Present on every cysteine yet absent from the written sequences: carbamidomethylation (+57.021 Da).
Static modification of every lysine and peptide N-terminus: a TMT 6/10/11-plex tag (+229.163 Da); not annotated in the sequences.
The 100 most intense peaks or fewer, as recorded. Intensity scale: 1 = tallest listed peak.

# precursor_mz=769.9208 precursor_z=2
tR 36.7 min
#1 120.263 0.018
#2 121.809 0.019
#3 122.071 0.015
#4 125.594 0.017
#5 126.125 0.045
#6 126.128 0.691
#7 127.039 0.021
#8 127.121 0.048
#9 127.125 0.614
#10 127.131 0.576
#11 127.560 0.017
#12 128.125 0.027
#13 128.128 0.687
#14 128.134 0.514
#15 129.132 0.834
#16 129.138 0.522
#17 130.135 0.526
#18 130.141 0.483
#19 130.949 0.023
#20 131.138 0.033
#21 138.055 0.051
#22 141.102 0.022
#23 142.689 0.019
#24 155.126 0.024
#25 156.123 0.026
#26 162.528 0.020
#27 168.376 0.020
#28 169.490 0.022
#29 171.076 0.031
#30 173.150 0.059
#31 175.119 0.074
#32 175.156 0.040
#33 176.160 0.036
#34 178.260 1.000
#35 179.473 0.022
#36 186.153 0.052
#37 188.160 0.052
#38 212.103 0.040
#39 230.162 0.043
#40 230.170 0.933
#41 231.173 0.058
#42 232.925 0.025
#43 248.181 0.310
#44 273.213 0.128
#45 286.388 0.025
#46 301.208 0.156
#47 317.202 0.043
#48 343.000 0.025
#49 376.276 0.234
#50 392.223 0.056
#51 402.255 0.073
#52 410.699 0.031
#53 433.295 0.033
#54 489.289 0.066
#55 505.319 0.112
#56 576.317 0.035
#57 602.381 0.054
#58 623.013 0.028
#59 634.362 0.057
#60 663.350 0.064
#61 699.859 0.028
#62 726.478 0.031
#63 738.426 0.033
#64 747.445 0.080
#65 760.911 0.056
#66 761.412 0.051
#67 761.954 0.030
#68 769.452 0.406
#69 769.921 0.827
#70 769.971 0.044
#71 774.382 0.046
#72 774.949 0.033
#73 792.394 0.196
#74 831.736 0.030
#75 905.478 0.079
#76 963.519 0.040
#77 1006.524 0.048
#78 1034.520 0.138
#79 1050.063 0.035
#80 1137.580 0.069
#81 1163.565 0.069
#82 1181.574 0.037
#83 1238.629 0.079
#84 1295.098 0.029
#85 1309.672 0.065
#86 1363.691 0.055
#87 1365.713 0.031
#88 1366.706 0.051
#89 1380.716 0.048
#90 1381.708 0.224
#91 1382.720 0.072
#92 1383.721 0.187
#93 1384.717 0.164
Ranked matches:
1) ATSSSELEEK: high
Precursor error: +1.9 ppm; Matched intensity: 70%; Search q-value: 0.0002; Observed mass: 1537.827 Da; Order taken from the database: none
Annotated peaks:
* 230.170 = tag ion
* 129.132 = reporter ion
* 769.921 = precursor++
* 126.128 = reporter ion
* 128.128 = reporter ion
* 127.125 = reporter ion
* 127.131 = reporter ion
* 130.135 = reporter ion
* 129.138 = reporter ion
* 128.134 = reporter ion
* 130.141 = reporter ion
* 376.276 = y1
* 792.394 = b6
* 301.208 = b1
* 1034.520 = b8
* 273.213 = a1
* 505.319 = y2
* 747.445 = y4
* 905.478 = b7
* 1238.629 = y9
* 402.255 = b2
* 1163.565 = b9
* 1137.580 = y8
* 489.289 = b3
* 663.350 = b5
* 231.173 = tag ion isotope
* 634.362 = y3
* 760.911 = precursor-H2O++
* 761.412 = precursor-H2O++ isotope
* 1006.524 = a8
* 127.121 = reporter ion
* 774.382 = b6-H2O
* 126.125 = reporter ion
* 963.519 = y6
* 576.317 = b4
* 131.138 = reporter ion
* 128.125 = reporter ion

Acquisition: organism=Cricetulus griseus. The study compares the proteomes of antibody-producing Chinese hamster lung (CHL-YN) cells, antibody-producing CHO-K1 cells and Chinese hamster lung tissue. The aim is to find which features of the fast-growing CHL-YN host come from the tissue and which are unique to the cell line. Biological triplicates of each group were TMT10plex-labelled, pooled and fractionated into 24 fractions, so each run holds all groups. Sample details: tmt channels: CHO-K1-IgG cells, CHL-YN-IgG cells, lung tissue (triplicates); fraction: 12. Digestion protease: trypsin. Instrument and fragmentation method: Orbitrap Fusion Lumos, HCD.